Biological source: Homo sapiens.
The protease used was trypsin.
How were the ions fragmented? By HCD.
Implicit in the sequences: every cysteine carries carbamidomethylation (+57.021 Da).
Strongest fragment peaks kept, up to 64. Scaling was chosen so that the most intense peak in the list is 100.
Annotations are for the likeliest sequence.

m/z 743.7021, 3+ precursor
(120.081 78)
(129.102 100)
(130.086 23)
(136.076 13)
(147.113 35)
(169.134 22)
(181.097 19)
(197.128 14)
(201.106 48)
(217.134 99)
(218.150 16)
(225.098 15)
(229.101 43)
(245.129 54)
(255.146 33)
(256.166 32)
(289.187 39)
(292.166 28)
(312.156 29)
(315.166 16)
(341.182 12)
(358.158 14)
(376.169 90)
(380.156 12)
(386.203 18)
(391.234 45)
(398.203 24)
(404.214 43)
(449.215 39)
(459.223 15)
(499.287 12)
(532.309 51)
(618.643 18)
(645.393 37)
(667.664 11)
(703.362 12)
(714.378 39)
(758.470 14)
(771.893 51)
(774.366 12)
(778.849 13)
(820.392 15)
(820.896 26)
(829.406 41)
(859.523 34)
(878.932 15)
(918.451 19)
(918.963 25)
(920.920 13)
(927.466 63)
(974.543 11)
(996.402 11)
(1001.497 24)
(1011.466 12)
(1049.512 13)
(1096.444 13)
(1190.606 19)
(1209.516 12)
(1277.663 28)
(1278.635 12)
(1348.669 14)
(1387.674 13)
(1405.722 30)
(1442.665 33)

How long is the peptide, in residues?
Number of residues: 21.

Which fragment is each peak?
Imm-F at 120.081, y_1-H2O at 129.102, y_1-NH3 at 130.086, y_1 at 147.113, int(PV-CO) at 169.134, int(PV) at 197.128, a_2 at 201.106, int(PF-CO) at 217.134, y_2 at 218.150, b_2 at 229.101, int(PF) at 245.129, y_3 at 289.187, int(PVN(deam)) at 312.156, int(KDA) at 315.166, b_3-H2O at 358.158, b_3 at 376.169, y_4-H2O at 386.203, y_4 at 404.214, int(PVN(deam)H) at 449.215, int(FPVN(deam)) at 459.223, y_5 at 532.309, y_18^3 at 618.643, y_6 at 645.393, y_14^2 at 703.362, y_7 at 758.470, y_15^2 at 771.893, y_16-H2O^2 at 820.392, y_16-NH3^2 at 820.896, y_16^2 at 829.406, y_8 at 859.523, y_17^2 at 878.932, y_18-H2O^2 at 918.451, y_18^2 at 927.466, y_9 at 974.543, y_12 at 1277.663, y_14 at 1405.722

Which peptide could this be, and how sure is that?
* MPFPVN(deam)HGASSEDTLLKDAAK: 0.99